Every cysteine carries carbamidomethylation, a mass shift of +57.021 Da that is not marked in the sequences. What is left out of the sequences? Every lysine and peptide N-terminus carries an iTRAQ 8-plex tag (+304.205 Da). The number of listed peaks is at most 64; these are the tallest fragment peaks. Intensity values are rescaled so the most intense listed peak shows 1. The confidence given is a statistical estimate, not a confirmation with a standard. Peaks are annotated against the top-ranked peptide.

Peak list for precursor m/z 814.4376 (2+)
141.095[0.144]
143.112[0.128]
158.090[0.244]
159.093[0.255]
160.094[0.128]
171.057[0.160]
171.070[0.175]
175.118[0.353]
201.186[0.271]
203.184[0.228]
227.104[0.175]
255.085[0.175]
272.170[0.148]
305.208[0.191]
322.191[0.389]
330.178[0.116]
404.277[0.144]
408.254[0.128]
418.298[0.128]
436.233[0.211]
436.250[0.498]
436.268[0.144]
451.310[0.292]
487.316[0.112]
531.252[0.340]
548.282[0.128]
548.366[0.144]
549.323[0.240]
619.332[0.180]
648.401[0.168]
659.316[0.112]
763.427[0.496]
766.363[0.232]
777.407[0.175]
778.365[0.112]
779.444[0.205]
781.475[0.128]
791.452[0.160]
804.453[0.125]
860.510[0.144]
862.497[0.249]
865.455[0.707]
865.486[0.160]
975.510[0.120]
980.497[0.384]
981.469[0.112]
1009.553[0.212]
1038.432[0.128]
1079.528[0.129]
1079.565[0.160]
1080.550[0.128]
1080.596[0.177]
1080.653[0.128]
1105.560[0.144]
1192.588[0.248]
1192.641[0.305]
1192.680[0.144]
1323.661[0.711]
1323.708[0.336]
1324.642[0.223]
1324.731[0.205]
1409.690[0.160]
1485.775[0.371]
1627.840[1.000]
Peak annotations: 175.118 is y1 +R | 322.191 is y2 +F | 548.282 is y4 +PE | 619.332 is y5 +A | 865.455 is y7 +VF | 980.497 is y8 +D | 1079.565 is y9 +V | 1192.641 is y10 +L | 436.250 is b1 +M | 648.401 is b3 +LV | 763.427 is b4 +D | 862.497 is b5 +V | 1009.553 is b6 +F | 1080.596 is b7 +A | 158.090 is y1-NH3 | 531.252 is y4-NH3 | 408.254 is a1
Sequence: MLVDVFAPEFR - 99%
Molecular formula: C69[13C]7H118N17[15N]O19S | Precursor mass error: -8.6 ppm | Intensity explained: 35% | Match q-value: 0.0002

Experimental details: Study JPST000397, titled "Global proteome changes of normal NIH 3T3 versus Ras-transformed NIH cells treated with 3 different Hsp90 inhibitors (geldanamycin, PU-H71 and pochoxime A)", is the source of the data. The sample comes from Mus musculus. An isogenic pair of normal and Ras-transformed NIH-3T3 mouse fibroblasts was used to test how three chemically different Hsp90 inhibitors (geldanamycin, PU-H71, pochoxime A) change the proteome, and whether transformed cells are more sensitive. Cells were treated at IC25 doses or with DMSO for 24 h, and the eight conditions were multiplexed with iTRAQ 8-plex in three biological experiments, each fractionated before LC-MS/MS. Digestion of the proteins employed trypsin. Tandem mass spectra were obtained on TripleTOF 5600.